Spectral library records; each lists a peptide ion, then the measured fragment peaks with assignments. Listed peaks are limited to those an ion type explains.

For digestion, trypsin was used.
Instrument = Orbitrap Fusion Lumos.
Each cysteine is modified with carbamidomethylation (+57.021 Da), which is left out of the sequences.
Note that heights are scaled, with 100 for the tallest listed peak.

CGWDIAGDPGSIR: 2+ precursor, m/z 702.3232
129.065	1	int AG
133.043	8	a1
159.092	13	immonium W
173.128	3	int SI-28
175.119	5	y1
183.112	2	int SI-18
190.065	2	a2
201.123	3	int SI
218.059	14	b2
302.114	3	int WD
359.132	3	int GWD
376.141	5	a3
404.137	14	b3
501.154	2	b4-18
512.279	4	y5-17
519.164	25	b4
529.308	100	y5
684.335	3	y7-17
772.392	30	y8
885.479	15	y9
1000.505	21	y10
1186.578	2	y11
ID confidence: confident

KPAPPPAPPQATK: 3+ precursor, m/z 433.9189
116.070	2	y2-17^2
129.102	9	y1-18
130.086	3	y1-17
141.101	4	int PA-28
147.112	5	y1
167.117	1	int PP-28
169.097	5	int PA
195.112	4	int PP
197.626	9	b4^2
226.118	8	int PQ
226.155	3	b2
246.152	18	b5^2
248.162	3	y2
266.149	4	int PAP
272.657	5	y5^2
279.180	7	b3-18
297.154	7	int PQA
297.191	29	b3
319.197	8	y3
323.170	5	int PPQ
363.203	8	int PAPP
376.235	9	b4-18
394.246	98	b4
398.202	4	int PQAT
429.243	3	y4-18
430.232	5	y4-17
447.260	6	y4
473.286	2	b5-18
491.296	31	b5
495.256	8	int PPQAT
544.308	52	y5
588.347	8	b6
623.344	12	y6-18
631.395	4	a7
641.358	100	y6
659.388	26	b7
695.370	2	y7-17
712.398	6	y7
809.448	6	y8
ID confidence: confident

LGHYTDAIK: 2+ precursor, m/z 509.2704
101.107	6	immonium K
110.071	31	immonium H
129.102	100	y1-18
130.086	25	y1-17
136.075	3	immonium Y
143.117	2	a2
147.112	41	y1
171.112	3	b2
242.185	5	y2-18
260.196	8	y2
280.176	2	a3
288.118	4	int TDA
290.162	5	b3-18
308.170	24	b3
331.233	13	y3
358.149	5	int GHY
380.145	3	int YTD
401.204	2	int TDAI
443.240	4	a4
443.723	2	y8-18^2
446.260	2	y4
451.182	9	int YTDA
471.232	4	b4
517.202	7	int HYTD
547.307	17	y5
572.284	2	b5
669.301	2	b6-18
687.310	10	b6
710.368	48	y6
730.347	12	a7
740.333	9	b7-18
758.346	32	b7
847.429	71	y7
871.432	9	b8
904.448	47	y8
ID confidence: confident

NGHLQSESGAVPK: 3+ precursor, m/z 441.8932
101.071	4	immonium Q
101.107	2	immonium K
102.055	17	immonium E
110.071	15	immonium H
129.065	4	int GA
129.102	22	y1-18
130.086	10	y1-17
145.060	4	int SG
147.113	19	y1
169.133	2	int VP-28
189.086	3	int SE-28
195.087	7	int GH
197.127	5	int VP
198.086	3	int QS-18
199.071	9	int SE-18
216.097	12	int QS
217.081	5	int SE
226.154	18	y2-18
244.165	100	y2
251.150	4	int HL
267.125	4	b5-17^2
279.665	3	y6^2
291.120	3	b3-18
292.103	4	b3-17
308.171	3	int GHL
309.130	21	b3
343.234	11	y3
405.188	7	b4-17
414.268	3	y4
422.211	15	b4
471.293	15	y5
533.242	4	b5-17
558.323	33	y6
619.298	8	b6-18
620.283	11	b6-17
637.305	8	b6
774.398	4	y8
ID confidence: confident